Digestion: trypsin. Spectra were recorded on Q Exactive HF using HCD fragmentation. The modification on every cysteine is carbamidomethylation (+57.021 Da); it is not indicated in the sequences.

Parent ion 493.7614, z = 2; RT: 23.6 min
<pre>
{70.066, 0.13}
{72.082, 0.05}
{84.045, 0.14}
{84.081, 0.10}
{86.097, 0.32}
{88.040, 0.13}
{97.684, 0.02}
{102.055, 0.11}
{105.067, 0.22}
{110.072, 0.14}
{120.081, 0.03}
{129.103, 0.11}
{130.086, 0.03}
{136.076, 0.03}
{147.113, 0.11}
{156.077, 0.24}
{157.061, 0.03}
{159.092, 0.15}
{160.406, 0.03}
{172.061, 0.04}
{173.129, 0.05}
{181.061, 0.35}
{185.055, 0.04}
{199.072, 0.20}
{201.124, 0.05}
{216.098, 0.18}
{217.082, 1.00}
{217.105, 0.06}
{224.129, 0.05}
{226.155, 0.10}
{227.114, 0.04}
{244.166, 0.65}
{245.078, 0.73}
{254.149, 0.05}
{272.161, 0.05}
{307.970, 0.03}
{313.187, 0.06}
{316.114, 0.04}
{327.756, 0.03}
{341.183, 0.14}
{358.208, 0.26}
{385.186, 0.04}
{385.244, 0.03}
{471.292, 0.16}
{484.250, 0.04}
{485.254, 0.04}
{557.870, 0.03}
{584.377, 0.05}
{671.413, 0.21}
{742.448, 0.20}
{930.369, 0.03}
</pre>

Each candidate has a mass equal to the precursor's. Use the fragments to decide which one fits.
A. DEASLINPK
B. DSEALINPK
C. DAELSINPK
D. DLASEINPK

Choice A, DEASLINPK. Matching b and y ions: 9 for A, 5 for B, 6 for C and 4 for D.

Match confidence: near certain, 99%
What each peak is: 70.066 (imm. P), 84.045 (imm. E-H2O), 84.081 (imm. K-NH3), 86.097 (imm. L/I), 88.040 (a1), 102.055 (imm. E), 129.103 (y1-H2O), 130.086 (y1-NH3), 147.113 (y1), 173.129 (int. SL-CO), 201.124 (int. SL), 217.082 (a2), 226.155 (y2-H2O), 244.166 (y2), 245.078 (b2), 254.149 (int. ASL-H2O), 272.161 (int. ASL), 316.114 (b3), 341.183 (y3-NH3), 358.208 (y3), 385.244 (int. ASLI), 471.292 (y4), 485.254 (precursor-NH3^2), 584.377 (y5), 671.413 (y6), 742.448 (y7)